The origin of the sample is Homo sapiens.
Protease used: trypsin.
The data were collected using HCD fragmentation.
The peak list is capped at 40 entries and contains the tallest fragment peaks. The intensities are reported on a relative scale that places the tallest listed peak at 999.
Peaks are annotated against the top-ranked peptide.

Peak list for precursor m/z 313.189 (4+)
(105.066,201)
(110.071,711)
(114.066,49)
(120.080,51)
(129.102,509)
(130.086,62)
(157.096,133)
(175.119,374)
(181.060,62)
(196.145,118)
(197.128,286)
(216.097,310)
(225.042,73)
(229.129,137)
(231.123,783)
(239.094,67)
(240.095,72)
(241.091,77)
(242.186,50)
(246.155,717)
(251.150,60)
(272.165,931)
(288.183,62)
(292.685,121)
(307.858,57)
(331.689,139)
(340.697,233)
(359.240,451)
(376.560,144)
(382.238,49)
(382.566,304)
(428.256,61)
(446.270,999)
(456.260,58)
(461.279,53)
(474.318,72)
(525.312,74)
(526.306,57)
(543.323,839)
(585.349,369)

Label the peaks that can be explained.
y1	175.119
y2	246.155
y3	359.240
y4	446.270
y5	543.323
y5++	272.165
y6++	340.697
y8++	461.279
y8+++	307.858
b2	216.097
y2-NH3	229.129
y4-H2O	428.256
y5-H2O	525.312
y6-H2O++	331.689
LK internal	242.186
Imm-H	110.071

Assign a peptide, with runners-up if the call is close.
SQILKHPSLAR
Certainty: very strong, 99%

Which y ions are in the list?
y1, y2, y3, y4, y5, y6 and y8.